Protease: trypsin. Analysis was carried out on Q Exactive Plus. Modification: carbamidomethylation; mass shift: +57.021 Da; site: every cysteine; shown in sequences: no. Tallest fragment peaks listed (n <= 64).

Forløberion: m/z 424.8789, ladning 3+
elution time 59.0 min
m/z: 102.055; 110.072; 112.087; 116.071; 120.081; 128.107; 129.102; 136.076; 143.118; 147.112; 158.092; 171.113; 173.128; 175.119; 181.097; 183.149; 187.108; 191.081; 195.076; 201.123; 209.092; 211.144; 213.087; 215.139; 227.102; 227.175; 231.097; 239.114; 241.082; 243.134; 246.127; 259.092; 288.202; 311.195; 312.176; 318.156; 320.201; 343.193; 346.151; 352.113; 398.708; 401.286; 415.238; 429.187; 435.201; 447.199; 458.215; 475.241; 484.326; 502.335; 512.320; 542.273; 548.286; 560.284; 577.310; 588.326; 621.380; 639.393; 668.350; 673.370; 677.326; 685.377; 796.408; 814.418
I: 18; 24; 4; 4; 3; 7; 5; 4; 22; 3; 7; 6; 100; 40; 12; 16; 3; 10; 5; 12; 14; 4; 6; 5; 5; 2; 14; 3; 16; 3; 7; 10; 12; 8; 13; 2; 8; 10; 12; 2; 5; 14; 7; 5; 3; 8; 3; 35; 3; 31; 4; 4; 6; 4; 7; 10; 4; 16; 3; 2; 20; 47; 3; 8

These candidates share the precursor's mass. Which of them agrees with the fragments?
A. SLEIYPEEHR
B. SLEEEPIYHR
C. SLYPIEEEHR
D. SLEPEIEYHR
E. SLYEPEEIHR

B, peptide SLEEEPIYHR.

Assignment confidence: confident, 99%
Labelled peaks: 173.13: a2; 685.38: y5; 175.12: y1; 475.24: y3; 110.07: immonium H; 102.06: immonium E; 241.08: internal EE-H2O; 183.15: internal PI-CO; 209.09: internal EP-H2O; 231.10: internal EE-CO; 312.18: y2; 201.12: b2; 588.33: y4; 259.09: internal EE; 343.19: y5(2+); 814.42: y6; 158.09: y1-NH3; 215.14: internal LE-CO; 227.10: internal EP; 398.71: y6-H2O(2+); 136.08: immonium Y; 211.14: internal PI; 112.09: immonium R-NH3; 243.13: internal LE; 796.41: y6-H2O; 458.22: y3-NH3; 668.35: y5-NH3